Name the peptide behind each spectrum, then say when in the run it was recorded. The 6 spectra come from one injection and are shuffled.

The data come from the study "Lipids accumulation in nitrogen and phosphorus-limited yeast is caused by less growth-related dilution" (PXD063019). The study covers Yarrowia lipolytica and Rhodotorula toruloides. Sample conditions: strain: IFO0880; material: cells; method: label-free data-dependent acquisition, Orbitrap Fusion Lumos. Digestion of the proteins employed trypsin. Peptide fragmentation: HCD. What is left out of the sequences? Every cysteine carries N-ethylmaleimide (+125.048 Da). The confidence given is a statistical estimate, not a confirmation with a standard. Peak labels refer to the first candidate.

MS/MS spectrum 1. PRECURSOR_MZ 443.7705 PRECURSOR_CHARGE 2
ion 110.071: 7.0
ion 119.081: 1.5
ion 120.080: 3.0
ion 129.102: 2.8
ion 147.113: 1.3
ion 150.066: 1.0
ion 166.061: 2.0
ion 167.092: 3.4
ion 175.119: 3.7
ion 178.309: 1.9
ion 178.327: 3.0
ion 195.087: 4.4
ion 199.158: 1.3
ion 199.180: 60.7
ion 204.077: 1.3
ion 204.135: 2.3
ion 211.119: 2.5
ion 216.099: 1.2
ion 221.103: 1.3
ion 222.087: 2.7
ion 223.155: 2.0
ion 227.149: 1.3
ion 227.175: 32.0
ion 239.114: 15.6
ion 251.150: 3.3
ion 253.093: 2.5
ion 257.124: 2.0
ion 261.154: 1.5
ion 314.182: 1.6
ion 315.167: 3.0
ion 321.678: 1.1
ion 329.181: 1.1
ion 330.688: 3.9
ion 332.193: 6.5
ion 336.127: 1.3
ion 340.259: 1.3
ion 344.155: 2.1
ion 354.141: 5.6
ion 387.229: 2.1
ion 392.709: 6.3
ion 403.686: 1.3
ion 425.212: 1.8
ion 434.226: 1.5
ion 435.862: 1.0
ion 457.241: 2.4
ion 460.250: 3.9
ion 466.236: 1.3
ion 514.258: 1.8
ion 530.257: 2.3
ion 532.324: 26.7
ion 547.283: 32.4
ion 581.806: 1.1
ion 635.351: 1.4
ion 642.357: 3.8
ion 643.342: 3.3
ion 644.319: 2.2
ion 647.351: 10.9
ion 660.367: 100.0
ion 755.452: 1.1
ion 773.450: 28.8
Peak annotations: 147.113 is y1, 204.135 is y2, 332.193 is y3, 460.250 is y4, 547.283 is y5, 660.367 is y6, 330.688 is y6^2+, 773.450 is y7, 387.229 is y7^2+, 227.175 is b2, 340.259 is b3, 129.102 is y1-18, 314.182 is y3-18, 315.167 is y3-17, 530.257 is y5-17, 642.357 is y6-18, 643.342 is y6-17, 321.678 is y6-18^2+, 199.180 is a2, 216.099 is SQ internal, 257.124 is QQ internal, 329.181 is LSQ internal, 344.155 is SQQ internal, 457.241 is LSQQ internal
Call: ILLSQQGK
Confidence: 99%
Elution time: 29.8 minutes

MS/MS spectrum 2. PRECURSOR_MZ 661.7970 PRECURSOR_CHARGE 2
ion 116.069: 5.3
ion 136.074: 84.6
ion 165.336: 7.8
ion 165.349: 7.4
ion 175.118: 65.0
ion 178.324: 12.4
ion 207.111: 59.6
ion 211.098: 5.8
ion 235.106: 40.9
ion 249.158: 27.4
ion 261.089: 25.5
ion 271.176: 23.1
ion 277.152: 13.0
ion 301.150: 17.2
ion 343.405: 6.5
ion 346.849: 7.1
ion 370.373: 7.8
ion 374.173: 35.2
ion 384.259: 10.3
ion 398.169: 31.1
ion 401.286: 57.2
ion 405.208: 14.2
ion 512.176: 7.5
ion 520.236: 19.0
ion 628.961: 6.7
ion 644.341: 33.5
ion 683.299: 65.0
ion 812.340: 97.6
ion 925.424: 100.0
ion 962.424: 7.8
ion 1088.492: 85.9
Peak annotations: 175.118 is y1, 405.208 is y3, 520.236 is y4, 683.299 is y5, 812.340 is y6, 925.424 is y7, 1088.492 is y8, 235.106 is b2, 398.169 is b3, 207.111 is a2, 249.158 is YL-28 internal, 277.152 is YL internal, 136.074 is imm Y
Call: AYYLEYDTER
Confidence: 99%
Elution time: 46.2 minutes

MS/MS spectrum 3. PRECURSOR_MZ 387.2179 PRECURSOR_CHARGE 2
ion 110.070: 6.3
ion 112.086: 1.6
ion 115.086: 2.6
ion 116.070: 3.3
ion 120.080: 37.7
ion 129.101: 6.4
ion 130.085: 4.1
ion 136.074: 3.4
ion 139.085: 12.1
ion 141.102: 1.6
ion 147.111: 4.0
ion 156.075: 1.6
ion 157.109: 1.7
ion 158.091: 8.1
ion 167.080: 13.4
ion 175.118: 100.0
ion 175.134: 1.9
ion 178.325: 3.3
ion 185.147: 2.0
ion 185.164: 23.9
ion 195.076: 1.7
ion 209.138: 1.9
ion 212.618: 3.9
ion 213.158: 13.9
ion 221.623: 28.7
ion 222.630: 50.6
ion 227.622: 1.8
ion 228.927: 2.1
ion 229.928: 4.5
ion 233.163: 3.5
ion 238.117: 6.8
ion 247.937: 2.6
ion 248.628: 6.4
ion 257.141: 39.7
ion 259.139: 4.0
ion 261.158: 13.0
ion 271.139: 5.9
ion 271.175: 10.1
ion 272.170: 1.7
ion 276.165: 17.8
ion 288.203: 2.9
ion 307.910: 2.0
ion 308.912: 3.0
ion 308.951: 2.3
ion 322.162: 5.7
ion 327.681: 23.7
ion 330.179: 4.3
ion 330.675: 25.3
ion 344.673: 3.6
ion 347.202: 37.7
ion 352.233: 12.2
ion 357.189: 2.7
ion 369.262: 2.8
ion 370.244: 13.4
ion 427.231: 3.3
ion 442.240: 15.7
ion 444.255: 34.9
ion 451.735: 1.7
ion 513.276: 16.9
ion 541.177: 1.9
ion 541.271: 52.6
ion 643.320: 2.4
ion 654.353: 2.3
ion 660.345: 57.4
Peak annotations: 175.118 is y1, 276.165 is y2, 347.202 is y3, 444.255 is y4, 222.630 is y4^2+, 513.276 is y5, 257.141 is y5^2+, 660.345 is y6, 330.675 is y6^2+, 261.158 is b2, 330.179 is b3, 427.231 is b4, 157.109 is y1-18, 158.091 is y1-17, 259.139 is y2-17, 248.628 is y5-17^2+, 643.320 is y6-17, 322.162 is y6-17^2+, 233.163 is a2, 139.085 is S[Dehydrated]P-28 internal, 167.080 is S[Dehydrated]P internal, 238.117 is S[Dehydrated]PA internal, 112.086 is imm R-17, 120.080 is imm F
Call: LFS[Dehydrated]PATR
Confidence: 90%
Elution time: 32.4 minutes

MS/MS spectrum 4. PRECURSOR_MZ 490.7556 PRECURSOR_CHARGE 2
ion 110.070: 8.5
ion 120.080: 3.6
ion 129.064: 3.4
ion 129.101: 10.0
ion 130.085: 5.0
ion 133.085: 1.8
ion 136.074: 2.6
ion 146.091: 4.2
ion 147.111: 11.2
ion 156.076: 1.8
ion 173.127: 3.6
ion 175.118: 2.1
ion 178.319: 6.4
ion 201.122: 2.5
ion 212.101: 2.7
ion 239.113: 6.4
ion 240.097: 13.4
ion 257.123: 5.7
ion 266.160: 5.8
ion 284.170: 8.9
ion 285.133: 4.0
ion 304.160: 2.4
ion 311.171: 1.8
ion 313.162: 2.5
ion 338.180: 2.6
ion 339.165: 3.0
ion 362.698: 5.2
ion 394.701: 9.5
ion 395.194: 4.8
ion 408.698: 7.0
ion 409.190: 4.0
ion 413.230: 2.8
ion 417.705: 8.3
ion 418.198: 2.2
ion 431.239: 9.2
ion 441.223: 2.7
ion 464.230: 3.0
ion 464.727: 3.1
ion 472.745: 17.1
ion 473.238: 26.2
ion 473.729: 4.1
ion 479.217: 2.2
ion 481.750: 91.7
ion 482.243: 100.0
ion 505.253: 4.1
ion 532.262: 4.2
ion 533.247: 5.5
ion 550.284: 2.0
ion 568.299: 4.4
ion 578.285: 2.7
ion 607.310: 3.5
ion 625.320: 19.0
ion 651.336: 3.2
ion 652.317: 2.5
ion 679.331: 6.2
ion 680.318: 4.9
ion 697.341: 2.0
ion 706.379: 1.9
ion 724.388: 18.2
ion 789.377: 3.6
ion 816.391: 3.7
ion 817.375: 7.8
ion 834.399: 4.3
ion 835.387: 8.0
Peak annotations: 147.111 is y1, 284.170 is y2, 431.239 is y3, 568.299 is y4, 625.320 is y5, 313.162 is y5^2+, 724.388 is y6, 362.698 is y6^2+, 257.123 is b2, 697.341 is b6, 834.399 is b7, 417.705 is b7^2+, 129.101 is y1-18, 130.085 is y1-17, 266.160 is y2-18, 413.230 is y3-18, 550.284 is y4-18, 239.113 is b2-18, 240.097 is b2-17, 338.180 is b3-18, 339.165 is b3-17, 532.262 is b5-18, 533.247 is b5-17, 679.331 is b6-18, 680.318 is b6-17, 816.391 is b7-18, 817.375 is b7-17, 408.698 is b7-18^2+, 409.190 is b7-17^2+, 481.750 is precursor-18^2+, 482.243 is precursor-17^2+, 285.133 is HF internal, 441.223 is VGHF internal, 479.217 is GHFH internal, 110.070 is imm H, 120.080 is imm F
Call: QQVGHFHK
Confidence: 99%
Elution time: 52.3 minutes

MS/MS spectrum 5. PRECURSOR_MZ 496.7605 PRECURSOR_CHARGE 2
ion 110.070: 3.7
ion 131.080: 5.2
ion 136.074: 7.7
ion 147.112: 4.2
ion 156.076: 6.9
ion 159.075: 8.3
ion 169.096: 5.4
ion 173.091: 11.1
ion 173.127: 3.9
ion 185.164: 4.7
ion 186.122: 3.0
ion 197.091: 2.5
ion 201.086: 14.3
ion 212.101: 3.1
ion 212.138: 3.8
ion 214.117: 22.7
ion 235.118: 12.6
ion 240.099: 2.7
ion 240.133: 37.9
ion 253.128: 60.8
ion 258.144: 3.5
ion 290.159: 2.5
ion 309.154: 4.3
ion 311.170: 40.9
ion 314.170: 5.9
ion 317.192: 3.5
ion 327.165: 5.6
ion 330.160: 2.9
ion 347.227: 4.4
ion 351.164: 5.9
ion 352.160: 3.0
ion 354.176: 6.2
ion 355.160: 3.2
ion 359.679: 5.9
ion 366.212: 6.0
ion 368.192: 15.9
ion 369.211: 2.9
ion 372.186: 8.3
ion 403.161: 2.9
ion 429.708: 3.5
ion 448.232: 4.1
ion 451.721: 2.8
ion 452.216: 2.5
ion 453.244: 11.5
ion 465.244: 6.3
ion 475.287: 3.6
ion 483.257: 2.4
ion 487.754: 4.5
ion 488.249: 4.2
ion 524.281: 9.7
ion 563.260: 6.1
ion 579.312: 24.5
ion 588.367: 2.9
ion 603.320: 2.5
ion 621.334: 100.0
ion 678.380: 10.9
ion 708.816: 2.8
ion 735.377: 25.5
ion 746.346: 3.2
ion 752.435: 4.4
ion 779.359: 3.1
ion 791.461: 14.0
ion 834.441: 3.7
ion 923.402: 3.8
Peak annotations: 156.076 is y1, 253.128 is y2, 366.212 is y3, 453.244 is y4, 524.281 is y5, 621.334 is y6, 311.170 is y6^2+, 735.377 is y7, 368.192 is y7^2+, 834.441 is y8, 159.075 is b2, 258.144 is b3, 372.186 is b4, 235.118 is y2-18, 603.320 is y6-18, 359.679 is y7-17^2+, 240.133 is b3-18, 354.176 is b4-18, 355.160 is b4-17, 452.216 is b5-17, 131.080 is a2, 487.754 is precursor-18^2+, 488.249 is precursor-17^2+, 169.096 is PA internal, 186.122 is VN-28 internal, 212.101 is NP internal, 214.117 is VN internal, 369.211 is PASL internal, 110.070 is imm H
Call: GTVNPASLPH
Confidence: 99%
Elution time: 37.9 minutes

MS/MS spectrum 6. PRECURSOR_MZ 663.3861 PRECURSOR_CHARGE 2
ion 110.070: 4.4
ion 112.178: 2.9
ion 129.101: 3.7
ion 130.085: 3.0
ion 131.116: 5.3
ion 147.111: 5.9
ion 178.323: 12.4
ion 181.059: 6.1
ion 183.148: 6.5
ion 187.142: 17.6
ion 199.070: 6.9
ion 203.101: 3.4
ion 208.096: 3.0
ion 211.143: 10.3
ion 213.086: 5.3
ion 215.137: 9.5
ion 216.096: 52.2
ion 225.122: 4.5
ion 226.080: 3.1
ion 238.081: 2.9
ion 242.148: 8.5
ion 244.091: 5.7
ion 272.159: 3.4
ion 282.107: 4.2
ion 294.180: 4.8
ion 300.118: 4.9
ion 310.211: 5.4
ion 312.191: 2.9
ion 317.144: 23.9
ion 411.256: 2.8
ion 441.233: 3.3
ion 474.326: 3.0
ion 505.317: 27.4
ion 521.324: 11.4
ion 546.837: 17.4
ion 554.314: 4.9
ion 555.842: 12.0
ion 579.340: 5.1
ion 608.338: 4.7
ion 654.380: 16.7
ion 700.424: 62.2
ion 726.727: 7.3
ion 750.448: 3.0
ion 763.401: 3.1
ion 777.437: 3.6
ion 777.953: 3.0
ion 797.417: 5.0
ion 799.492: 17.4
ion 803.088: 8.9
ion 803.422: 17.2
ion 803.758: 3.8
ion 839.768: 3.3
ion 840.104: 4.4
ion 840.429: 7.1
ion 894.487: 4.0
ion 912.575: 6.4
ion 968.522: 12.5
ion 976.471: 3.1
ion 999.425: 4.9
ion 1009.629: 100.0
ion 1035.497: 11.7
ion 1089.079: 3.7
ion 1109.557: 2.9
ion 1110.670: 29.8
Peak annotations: 147.111 is y1, 474.326 is y4, 700.424 is y6, 799.492 is y7, 912.575 is y8, 1009.629 is y9, 505.317 is y9^2+, 1110.670 is y10, 555.842 is y10^2+, 216.096 is b2, 317.144 is b3, 129.101 is y1-18, 130.085 is y1-17, 546.837 is y10-18^2+, 199.070 is b2-17, 300.118 is b3-17, 608.338 is b6-18, 654.380 is precursor-18^2+, 183.148 is PL-28 internal, 187.142 is TL-28 internal, 211.143 is PL internal, 215.137 is TL internal, 294.180 is TPL-18 internal, 310.211 is PLV internal, 312.191 is TPL internal, 411.256 is TPLV internal, 441.233 is PETL internal, 554.314 is PETLL internal
Call: SQTPLVPETLLK
Confidence: 99%
Elution time: 81.8 minutes